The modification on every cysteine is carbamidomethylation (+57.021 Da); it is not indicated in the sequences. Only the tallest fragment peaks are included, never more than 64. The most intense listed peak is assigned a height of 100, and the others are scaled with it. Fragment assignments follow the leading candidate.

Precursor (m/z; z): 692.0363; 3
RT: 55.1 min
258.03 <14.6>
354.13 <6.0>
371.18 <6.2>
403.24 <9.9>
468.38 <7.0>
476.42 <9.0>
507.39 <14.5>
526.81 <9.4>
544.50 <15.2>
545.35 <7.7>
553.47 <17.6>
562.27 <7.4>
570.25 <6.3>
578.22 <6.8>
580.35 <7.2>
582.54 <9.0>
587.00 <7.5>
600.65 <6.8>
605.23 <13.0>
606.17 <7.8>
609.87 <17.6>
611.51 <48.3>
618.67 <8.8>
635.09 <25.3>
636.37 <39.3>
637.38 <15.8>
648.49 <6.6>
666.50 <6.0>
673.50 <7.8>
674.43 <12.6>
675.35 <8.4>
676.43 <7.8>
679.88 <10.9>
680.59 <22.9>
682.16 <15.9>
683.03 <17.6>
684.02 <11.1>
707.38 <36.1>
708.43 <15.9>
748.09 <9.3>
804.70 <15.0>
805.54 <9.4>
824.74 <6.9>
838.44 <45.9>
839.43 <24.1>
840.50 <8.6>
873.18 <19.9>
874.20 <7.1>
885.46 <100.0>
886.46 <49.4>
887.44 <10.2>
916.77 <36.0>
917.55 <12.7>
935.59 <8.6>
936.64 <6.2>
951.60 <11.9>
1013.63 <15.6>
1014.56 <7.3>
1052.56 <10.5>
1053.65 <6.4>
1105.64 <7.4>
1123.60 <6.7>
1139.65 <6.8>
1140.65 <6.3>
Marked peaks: 468.38 is b8 2+; 476.42 is y8 2+; 526.81 is y9 2+; 553.47 is b10-H2O 2+; 570.25 is y10 2+; 580.35 is b5; 582.54 is y15 3+; 609.87 is b11-H2O 2+; 611.51 is y16 3+; 636.37 is y5; 637.38 is y5 isotope; 707.38 is y6; 748.09 is y13 2+; 804.70 is y14 2+; 838.44 is y7; 839.43 is y7 isotope; 873.18 is y15 2+; 916.77 is y16 2+; 935.59 is b8; 936.64 is b8 isotope; 951.60 is y8; 1052.56 is y9; 1053.65 is y9 isotope; 1105.64 is b10-H2O; 1123.60 is b10; 1139.65 is y10
Proposed sequence: LESHLQNLSTLMAPTYKK
Confidence in the match: 0.99
Other candidates: none
PTMs: none; Calculated monoisotopic mass: 2073.0929 Da; Error: -2.8 ppm; Precursor neutral mass: 2073.087 Da; Residues the ladder does not order: L1-E2, Q6-L8, P14-K18

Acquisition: Peptides were generated by digestion with trypsin. Instrument = LTQ Orbitrap Elite; fragmentation = CID. Fragment m/z values are accurate only to about 0.5.